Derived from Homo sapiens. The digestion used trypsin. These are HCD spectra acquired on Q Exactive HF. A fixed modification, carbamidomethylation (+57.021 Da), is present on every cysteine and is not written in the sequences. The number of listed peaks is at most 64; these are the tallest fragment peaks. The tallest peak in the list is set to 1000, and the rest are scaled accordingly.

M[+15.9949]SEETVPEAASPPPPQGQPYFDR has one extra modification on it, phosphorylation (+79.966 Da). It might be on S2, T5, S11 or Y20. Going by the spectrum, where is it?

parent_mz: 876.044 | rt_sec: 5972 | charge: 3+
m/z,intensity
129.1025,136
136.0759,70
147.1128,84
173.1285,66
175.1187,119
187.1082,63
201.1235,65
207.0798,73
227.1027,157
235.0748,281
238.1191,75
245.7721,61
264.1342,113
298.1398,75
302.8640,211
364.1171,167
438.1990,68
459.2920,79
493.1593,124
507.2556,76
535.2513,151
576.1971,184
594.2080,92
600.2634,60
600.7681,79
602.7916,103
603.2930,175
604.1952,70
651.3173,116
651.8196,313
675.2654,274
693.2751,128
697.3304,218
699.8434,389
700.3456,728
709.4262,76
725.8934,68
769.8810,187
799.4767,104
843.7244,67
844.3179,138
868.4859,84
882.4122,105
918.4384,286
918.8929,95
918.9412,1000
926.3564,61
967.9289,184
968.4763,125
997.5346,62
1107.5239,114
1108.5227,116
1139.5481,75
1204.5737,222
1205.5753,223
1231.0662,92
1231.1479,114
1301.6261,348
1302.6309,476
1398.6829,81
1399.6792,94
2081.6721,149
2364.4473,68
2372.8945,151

The modified residue is S11: M[+15.9949]SEETVPEAAS[+79.9663]PPPPQGQPYFDR. S11 fits b5 at 594.2080, b6 at 693.2751 and y16++ at 918.8929; the alternative, T5, fails to. It is S11, and not S2, that fits b2 at 235.0748, b3 at 364.1171 and b6 at 693.2751. Placement on S11 fits y12++ at 699.8434, y10 at 1204.5737 and y11 at 1301.6261; placement on Y20 does not.

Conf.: 99%
Interpreted peaks:
175.1187 y1 +R
697.3304 y5
882.4122 y7 +GQ
1107.5239 y9 +PQ
1204.5737 y10 +P
602.7916 y10++
1301.6261 y11 +P
651.3173 y11++
1398.6829 y12 +P
699.8434 y12++
918.8929 y16++
235.0748 b2 +M[+15.9949]S
364.1171 b3 +E
493.1593 b4 +E
594.2080 b5 +T
693.2751 b6 +V
918.4384 y17-H3PO4++
576.1971 b5-H2O
675.2654 b6-H2O
207.0798 a2
298.1398 internal PEA
136.0759 imm. Y
1108.5227 y9 isotope
1205.5753 y10 isotope
1302.6309 y11 isotope
1399.6792 y12 isotope